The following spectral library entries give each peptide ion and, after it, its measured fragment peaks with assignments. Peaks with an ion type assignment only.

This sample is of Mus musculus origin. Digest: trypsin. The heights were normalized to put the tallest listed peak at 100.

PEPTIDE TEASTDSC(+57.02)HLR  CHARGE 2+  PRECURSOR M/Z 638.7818
	141.066 / 3 (internal AS-H2O)
	158.092 / 6 (y1-NH3)
	159.076 / 8 (internal AS)
	175.119 / 37 (y1)
	203.102 / 89 (a2)
	213.086 / 5 (b2-H2O)
	231.097 / 97 (b2)
	284.125 / 5 (b3-H2O)
	288.204 / 11 (y2)
	304.114 / 3 (internal STD)
	336.667 / 4 (y5++)
	425.263 / 9 (y3)
	435.698 / 6 (y7-H2O++)
	444.702 / 10 (y7++)
	488.218 / 16 (y8++)
	514.738 / 5 (y9-H2O++)
	523.737 / 19 (y9++)
	579.257 / 6 (y10-H2O++)
	585.291 / 11 (y4)
	588.262 / 4 (y10++)
	672.323 / 42 (y5)
	787.354 / 35 (y6)
	888.399 / 33 (y7)
	957.428 / 4 (y8-H2O)
	958.408 / 4 (y8-NH3)
	975.430 / 60 (y8)
	1028.461 / 7 (y9-H2O)
	1029.450 / 6 (y9-NH3)
	1046.466 / 100 (y9)
	1175.520 / 5 (y10)
How sure: 0.99

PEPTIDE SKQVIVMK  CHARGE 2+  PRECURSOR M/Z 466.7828
	101.071 / 4 (imm(Q))
	104.053 / 6 (imm(M))
	129.102 / 100 (y1-H2O)
	130.087 / 14 (y1-NH3)
	147.113 / 24 (y1)
	198.123 / 7 (b2-H2O)
	216.134 / 16 (b2)
	278.153 / 15 (y2)
	312.226 / 4 (internal VIV)
	341.220 / 8 (internal QVI)
	344.192 / 6 (b3)
	377.221 / 11 (y3)
	423.265 / 8 (y7++)
	440.285 / 6 (internal QVIV)
	443.268 / 4 (internal VIVM)
	490.307 / 8 (y4)
	556.344 / 5 (b5)
	655.418 / 4 (b6)
	700.404 / 11 (y6-NH3)
	717.431 / 24 (y6)
How sure: 0.99